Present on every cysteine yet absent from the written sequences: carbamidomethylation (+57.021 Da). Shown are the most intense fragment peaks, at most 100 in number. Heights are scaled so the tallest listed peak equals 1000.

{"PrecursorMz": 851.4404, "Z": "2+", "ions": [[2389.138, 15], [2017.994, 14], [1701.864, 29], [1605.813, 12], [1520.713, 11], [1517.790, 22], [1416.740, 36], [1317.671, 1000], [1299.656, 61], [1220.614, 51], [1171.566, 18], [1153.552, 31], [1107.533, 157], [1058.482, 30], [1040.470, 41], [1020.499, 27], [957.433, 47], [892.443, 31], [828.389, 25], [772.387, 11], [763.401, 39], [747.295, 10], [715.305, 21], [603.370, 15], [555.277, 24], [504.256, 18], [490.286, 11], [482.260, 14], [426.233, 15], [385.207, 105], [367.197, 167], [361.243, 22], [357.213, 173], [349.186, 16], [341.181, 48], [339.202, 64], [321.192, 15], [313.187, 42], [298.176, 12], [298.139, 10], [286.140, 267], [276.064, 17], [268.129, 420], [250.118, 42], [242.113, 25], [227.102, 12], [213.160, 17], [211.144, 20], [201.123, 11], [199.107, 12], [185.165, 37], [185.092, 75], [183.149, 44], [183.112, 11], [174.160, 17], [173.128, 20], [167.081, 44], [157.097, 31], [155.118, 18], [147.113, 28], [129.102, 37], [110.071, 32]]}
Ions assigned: {"y1-H2O": 129.102, "y1": 147.113, "a2": 157.097, "b2-H2O": 167.081, "internal TV-CO": 173.128, "internal TV-H2O": 183.112, "internal PI-CO": 183.149, "b2": 185.092, "internal TV": 201.123, "internal PI": 211.144, "b3-H2O": 268.129, "b3": 286.140, "internal TVP": 298.176, "a4": 357.213, "y3": 361.243, "b4-H2O": 367.197, "b4": 385.207, "internal PISQ": 426.233, "b5": 482.260, "y4": 490.286, "internal PISQE": 555.277, "y5": 603.370, "internal PISQEC": 715.305, "y6": 763.401, "y7": 892.443, "y8": 1020.499, "y9": 1107.533, "y10": 1220.614, "y11-H2O": 1299.656, "y11": 1317.671, "y12": 1416.740, "y13": 1517.790, "precursor": 1701.864}
Plausible peptides:
* PSTVPISQECLETLK (firm)
Formula: C73H124N18O26S
Calculated monoisotopic mass: 1700.8655 Da
Mass error: +0.4 ppm
Intensity explained: 81%
Bond coverage: 12 of 14
Observed mass: 1700.866 Da

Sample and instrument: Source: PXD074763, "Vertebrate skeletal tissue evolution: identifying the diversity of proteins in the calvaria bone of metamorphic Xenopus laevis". The specimen is from Xenopus laevis. Conditions of this sample: material: calvaria bone (frontoparietal); time: stage NF60 (metamorphic tadpole). Digestion protease: trypsin. Recorded on Q Exactive HF-X. Peaks come from MaxQuant's processed lists, in which most multiply charged fragments are given as 1+.